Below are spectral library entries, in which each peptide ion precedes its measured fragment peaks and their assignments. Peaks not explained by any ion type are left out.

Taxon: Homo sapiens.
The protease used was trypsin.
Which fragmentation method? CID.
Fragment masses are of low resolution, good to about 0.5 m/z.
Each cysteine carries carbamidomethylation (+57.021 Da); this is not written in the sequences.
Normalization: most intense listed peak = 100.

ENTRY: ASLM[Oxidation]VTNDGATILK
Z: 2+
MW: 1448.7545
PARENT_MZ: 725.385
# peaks
419.3|20.8 "b4"; 474.1|22.5 "y4"; 500.2|18.5 "b5-H2O"; 518.4|19.5 "b5"; 590.0|31.4 "y11++"; 637.5|26.3 "y12-H2O++"; 646.4|59.0 "y12++"; 831.5|32.7 "y8";
932.7|100.0 "y9"; 933.6|30.5 "y9 13C"; 1031.7|45.8 "y10"; 1032.6|33.5 "y10 13C"; 1178.8|20.7 "y11"
END
Probability correct: 0.99